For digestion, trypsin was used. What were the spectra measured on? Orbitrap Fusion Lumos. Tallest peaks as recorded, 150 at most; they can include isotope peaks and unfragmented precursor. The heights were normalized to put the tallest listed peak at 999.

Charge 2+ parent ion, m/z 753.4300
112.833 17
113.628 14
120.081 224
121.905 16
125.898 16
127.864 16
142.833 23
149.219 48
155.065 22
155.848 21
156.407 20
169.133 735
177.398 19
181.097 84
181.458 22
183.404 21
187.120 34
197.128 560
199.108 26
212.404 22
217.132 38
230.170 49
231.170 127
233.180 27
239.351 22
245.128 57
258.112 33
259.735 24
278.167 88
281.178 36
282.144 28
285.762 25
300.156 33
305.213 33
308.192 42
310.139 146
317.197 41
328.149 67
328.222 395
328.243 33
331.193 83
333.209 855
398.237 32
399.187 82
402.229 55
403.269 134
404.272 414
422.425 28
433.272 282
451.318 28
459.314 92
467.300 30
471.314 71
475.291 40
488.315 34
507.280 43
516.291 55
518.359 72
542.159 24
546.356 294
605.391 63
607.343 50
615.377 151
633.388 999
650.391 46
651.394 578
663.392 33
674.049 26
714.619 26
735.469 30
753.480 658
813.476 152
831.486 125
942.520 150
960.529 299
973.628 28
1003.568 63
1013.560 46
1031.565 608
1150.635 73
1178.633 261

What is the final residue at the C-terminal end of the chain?
Leucine or isoleucine, L/I.

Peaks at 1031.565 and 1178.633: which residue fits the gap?
Measured gap 147.068 versus residue mass 147.068: a match to phenylalanine (F).

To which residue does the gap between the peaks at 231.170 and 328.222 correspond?
The spacing of 97.052 matches proline (P), whose residue mass is 97.053.

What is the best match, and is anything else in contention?
[TMTpro]-QLSPTEAFPVL, very strong, 99%

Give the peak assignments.
120.08 imm(F), 169.13 internal PV-CO, 181.10 internal PT-H2O, 197.13 internal PV, 199.11 internal PT, 217.13 internal FP-CO, 231.17 y2, 245.13 internal FP, 305.21 whole tag, 310.14 internal PTE-H2O, 328.15 internal PTE, 328.22 y3, 399.19 internal PTEA, 433.27 b1, 475.29 y4, 518.36 a2, 546.36 b2, 605.39 a3, 615.38 b3-H2O, 633.39 b3, 813.48 b5-H2O, 831.49 b5, 942.52 b6-H2O, 960.53 b6, 1003.57 a7, 1013.56 b7-H2O, 1031.57 b7, 1150.64 a8, 1178.63 b8

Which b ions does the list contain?
b1, b2, b3, b5, b6, b7 and b8.

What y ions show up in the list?
y2, y3 and y4.